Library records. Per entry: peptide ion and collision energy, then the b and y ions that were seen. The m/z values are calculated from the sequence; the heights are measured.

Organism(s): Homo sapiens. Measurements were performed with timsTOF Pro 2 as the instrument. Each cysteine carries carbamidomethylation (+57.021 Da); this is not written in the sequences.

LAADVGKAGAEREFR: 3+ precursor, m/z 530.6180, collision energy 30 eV
185.128 : 10 <b2>
304.169 : 45 <y4²⁺>
322.187 : 40 <y2>
371.193 : 56 <b4>
432.720 : 28 <y7²⁺>
451.230 : 19 <y3>
468.238 : 82 <y8²⁺>
527.282 : 29 <b6>
532.286 : 61 <y9²⁺>
560.797 : 77 <y10²⁺>
607.331 : 49 <y4>
610.331 : 100 <y11²⁺>
655.377 : 25 <b7>
667.844 : 38 <y12²⁺>
703.363 : 83 <y13²⁺>
708.367 : 41 <b14²⁺>
738.881 : 83 <y14²⁺>
864.432 : 18 <y7>
935.469 : 11 <y8>
1120.586 : 29 <y10>

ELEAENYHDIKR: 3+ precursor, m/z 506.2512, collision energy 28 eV
303.214 : 43 <y2>
334.696 : 56 <y5²⁺>
416.227 : 56 <y6²⁺>
416.298 : 40 <y3>
443.214 : 39 <b4>
473.249 : 100 <y7²⁺>
493.714 : 31 <b8²⁺>
531.325 : 57 <y4>
537.770 : 33 <y8²⁺>
573.289 : 38 <y9²⁺>
637.810 : 52 <y10²⁺>
668.384 : 67 <y5>
831.447 : 30 <y6>
945.490 : 48 <y7>
1145.570 : 32 <y9>

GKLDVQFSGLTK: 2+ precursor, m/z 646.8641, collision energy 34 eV
248.160 : 45 <y2>
299.208 : 95 <b3>
361.245 : 38 <y3>
414.235 : 60 <b4>
418.266 : 86 <y4>
505.298 : 61 <y5>
513.303 : 35 <b5>
641.362 : 25 <b6>
652.366 : 66 <y6>
780.425 : 11 <y7>
788.430 : 50 <b7>
875.462 : 25 <b8>
879.493 : 100 <y8>
932.484 : 10 <b9>
994.520 : 60 <y9>
1045.568 : 10 <b10>
1107.604 : 87 <y10>

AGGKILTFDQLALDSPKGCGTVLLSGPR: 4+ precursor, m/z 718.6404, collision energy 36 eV
314.182 : 6 <b4>
329.193 : 10 <y3>
416.225 : 100 <y4>
427.266 : 27 <b5>
452.250 : 13 <b9²⁺>
516.280 : 30 <b10²⁺>
529.309 : 44 <y5>
540.350 : 22 <b6>
572.822 : 17 <b11²⁺>
608.340 : 20 <b12²⁺>
622.843 : 3 <y12²⁺>
641.398 : 16 <b7>
642.393 : 29 <y6>
671.369 : 20 <y13²⁺>
714.885 : 11 <y14²⁺>
741.462 : 13 <y7>
772.398 : 7 <y15²⁺>
788.466 : 11 <b8>
814.438 : 12 <b16²⁺>
828.941 : 21 <y16²⁺>
842.509 : 11 <y8>
864.459 : 18 <y17²⁺>
899.531 : 13 <y9>
903.493 : 11 <b9>
906.996 : 3 <b18²⁺>
921.001 : 11 <y18²⁺>
1015.522 : 14 <b20²⁺>
1031.552 : 22 <b10>
1059.562 : 15 <y10>
1115.580 : 16 <b22²⁺>
1116.078 : 11 <y21²⁺>
1116.583 : 11 <y11>
1144.636 : 11 <b11>
1172.122 : 7 <b23²⁺>
1215.673 : 7 <b12>
1244.678 : 3 <y12>
1341.731 : 3 <y13>
1443.784 : 4 <b14>

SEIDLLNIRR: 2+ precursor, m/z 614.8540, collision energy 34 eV
445.193 : 78 <b4>
558.347 : 53 <y4>
671.361 : 19 <b6>
671.431 : 59 <y5>
784.515 : 21 <y6>
785.404 : 69 <b7>
899.542 : 38 <y7>
1012.626 : 100 <y8>
1054.589 : 21 <b9>

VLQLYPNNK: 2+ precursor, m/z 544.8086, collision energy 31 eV
261.156 : 65 <y2>
341.218 : 47 <b3>
472.251 : 93 <y4>
617.366 : 100 <b5>
635.315 : 77 <y5>
748.399 : 93 <y6>

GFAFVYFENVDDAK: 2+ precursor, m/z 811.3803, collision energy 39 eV
276.134 : 53 <b3>
333.177 : 6 <y3>
423.203 : 48 <b4>
448.204 : 65 <y4>
522.271 : 43 <b5>
547.272 : 27 <y5>
661.315 : 48 <y6>
685.334 : 36 <b6>
790.358 : 27 <y7>
937.426 : 38 <y8>
1100.490 : 100 <y9>
1199.558 : 46 <y10>
1346.626 : 16 <y11>
1417.663 : 32 <y12>

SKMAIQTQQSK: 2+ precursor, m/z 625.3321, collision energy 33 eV
347.175 : 20 <b3>
531.296 : 70 <b5>
591.310 : 100 <y5>
719.368 : 48 <y6>
832.452 : 43 <y7>

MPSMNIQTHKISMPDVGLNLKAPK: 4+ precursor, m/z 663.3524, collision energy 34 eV
229.101 : 21 <b2>
244.166 : 21 <y2>
316.133 : 100 <b3>
556.382 : 48 <y5>
670.425 : 79 <y6>
840.530 : 56 <y8>